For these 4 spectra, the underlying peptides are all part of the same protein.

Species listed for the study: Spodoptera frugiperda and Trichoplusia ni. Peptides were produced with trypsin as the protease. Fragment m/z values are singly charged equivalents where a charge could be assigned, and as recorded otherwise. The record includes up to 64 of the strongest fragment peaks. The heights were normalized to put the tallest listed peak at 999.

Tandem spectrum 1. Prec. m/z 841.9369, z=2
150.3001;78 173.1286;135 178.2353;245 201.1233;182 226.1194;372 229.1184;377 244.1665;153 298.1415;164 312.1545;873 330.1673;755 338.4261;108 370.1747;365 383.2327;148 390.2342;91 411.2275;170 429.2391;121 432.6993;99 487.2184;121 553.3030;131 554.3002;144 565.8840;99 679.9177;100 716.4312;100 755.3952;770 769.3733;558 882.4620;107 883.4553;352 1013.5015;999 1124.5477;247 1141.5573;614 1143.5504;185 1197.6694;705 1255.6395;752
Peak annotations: 390.2342 (y4), 553.3030 (y5), 769.3733 (y7), 882.4620 (y8), 1013.5015 (y9), 1141.5573 (y10), 229.1184 (b2), 330.1673 (b3), 429.2391 (b4), 1124.5477 (y10-NH3), 312.1545 (b3-H2O), 411.2275 (b4-H2O), 201.1233 (a2)
Sequences that fit:
1) LDTVLQMLSEYAATK: 99%

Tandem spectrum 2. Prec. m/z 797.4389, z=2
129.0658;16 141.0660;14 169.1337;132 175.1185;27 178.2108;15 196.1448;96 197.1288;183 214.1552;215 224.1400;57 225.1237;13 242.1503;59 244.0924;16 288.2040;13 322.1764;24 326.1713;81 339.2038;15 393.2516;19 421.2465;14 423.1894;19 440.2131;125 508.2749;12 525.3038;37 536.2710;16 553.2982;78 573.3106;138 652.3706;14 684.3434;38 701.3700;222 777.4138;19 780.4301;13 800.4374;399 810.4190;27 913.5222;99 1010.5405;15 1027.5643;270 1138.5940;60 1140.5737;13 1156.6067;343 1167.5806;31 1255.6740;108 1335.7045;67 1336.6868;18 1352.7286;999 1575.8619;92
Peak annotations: 175.1185 (y1), 288.2040 (y2), 573.3106 (y5), 701.3700 (y6), 800.4374 (y7), 913.5222 (y8), 1027.5643 (y9), 1156.6067 (y10), 1255.6740 (y11), 1352.7286 (y12), 242.1503 (b2), 339.2038 (b3), 684.3434 (y6-NH3), 1010.5405 (y9-NH3), 1138.5940 (y10-H2O), 1335.7045 (y12-NH3), 224.1400 (b2-H2O), 225.1237 (b2-NH3), 322.1764 (b3-NH3), 421.2465 (b4-NH3), 777.4138 (b7-NH3), 214.1552 (a2), 169.1337 (PV-CO internal), 197.1288 (PV internal), 244.0924 (EN internal), 326.1713 (PVE internal), 440.2131 (PVEN internal), 553.2982 (PVENI internal), 652.3706 (PVENIV internal)
Sequences that fit:
1) QLPVENIVQGNNLR: 99%

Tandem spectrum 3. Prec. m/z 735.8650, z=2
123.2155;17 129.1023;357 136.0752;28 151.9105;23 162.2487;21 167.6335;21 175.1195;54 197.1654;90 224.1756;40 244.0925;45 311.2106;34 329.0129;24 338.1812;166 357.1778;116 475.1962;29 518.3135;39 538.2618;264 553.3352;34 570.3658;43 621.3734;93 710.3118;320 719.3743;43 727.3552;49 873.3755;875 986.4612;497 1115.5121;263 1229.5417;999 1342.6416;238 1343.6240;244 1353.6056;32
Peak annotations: 175.1195 (y1), 338.1812 (y2), 538.2618 (y4), 710.3118 (y6), 873.3755 (y7), 986.4612 (y8), 1115.5121 (y9), 1229.5417 (y10), 1342.6416 (y11), 224.1756 (b2-H2O), 727.3552 (precursor-NH3^2), 244.0925 (NE internal), 357.1778 (LNE internal), 136.0752 (immonium Y)
Sequences that fit:
1) KLNEIYGDAEYR: 99%

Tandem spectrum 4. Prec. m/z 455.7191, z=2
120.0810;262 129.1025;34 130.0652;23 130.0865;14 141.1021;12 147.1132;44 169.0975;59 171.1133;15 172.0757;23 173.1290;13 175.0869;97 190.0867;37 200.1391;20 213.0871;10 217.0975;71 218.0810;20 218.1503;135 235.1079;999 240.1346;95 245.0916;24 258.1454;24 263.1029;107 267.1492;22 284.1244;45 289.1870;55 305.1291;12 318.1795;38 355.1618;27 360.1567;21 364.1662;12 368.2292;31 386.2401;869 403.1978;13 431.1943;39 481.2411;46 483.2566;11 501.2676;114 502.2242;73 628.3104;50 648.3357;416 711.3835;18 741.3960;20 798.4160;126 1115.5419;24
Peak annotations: 147.1132 (y1), 218.1503 (y2), 289.1870 (y3), 386.2401 (y4), 501.2676 (y5), 648.3357 (y6), 263.1029 (b2), 129.1025 (y1-H2O), 130.0865 (y1-NH3), 200.1391 (y2-H2O), 368.2292 (y4-H2O), 483.2566 (y5-H2O), 245.0916 (b2-H2O), 235.1079 (a2), 141.1021 (PA-CO internal), 169.0975 (PA internal), 213.0871 (DP internal), 240.1346 (PAA internal), 284.1244 (DPA internal), 355.1618 (DPAA internal), 360.1567 (FDP internal), 431.1943 (FDPA internal), 120.0810 (immonium F)
Sequences that fit:
1) DFFDPAAK: 99%

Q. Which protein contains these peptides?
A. Piwi-like protein Siwi (LOC113497222, A0A7E5VWI4, Trichoplusia ni).

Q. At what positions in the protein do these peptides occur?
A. DFFDPAAK (274-281), LDTVLQMLSEYAATK (319-333), QLPVENIVQGNNLR (496-509), KLNEIYGDAEYR (765-776).

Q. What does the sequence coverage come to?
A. covered=49; length=903 residues; coverage=5%